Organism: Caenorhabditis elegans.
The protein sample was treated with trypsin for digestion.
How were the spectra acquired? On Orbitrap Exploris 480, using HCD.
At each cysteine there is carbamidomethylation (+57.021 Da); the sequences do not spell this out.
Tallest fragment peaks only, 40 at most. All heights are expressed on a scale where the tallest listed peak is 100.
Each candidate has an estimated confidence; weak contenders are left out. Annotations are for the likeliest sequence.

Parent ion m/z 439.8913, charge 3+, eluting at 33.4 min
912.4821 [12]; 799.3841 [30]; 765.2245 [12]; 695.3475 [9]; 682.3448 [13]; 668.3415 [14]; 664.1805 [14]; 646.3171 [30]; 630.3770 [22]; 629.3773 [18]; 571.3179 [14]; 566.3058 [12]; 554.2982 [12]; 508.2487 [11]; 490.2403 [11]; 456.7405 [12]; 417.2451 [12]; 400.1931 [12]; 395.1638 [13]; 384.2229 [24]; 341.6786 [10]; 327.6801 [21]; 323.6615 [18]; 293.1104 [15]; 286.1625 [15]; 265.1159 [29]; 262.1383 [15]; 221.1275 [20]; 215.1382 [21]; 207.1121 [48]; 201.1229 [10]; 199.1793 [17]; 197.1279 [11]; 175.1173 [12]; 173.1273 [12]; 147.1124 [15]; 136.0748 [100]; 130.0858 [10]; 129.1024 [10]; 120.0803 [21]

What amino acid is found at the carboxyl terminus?
Arginine [R].

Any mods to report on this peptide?
No modifications to list.

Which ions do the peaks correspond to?
136.0748 imm Y
175.1173 y1
265.1159 a2
293.1104 b2
400.1931 y6²⁺
417.2451 y3
456.7405 y7²⁺
554.2982 y4
668.3415 y5
799.3841 y6

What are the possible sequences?
YEIIMNHLER (firm)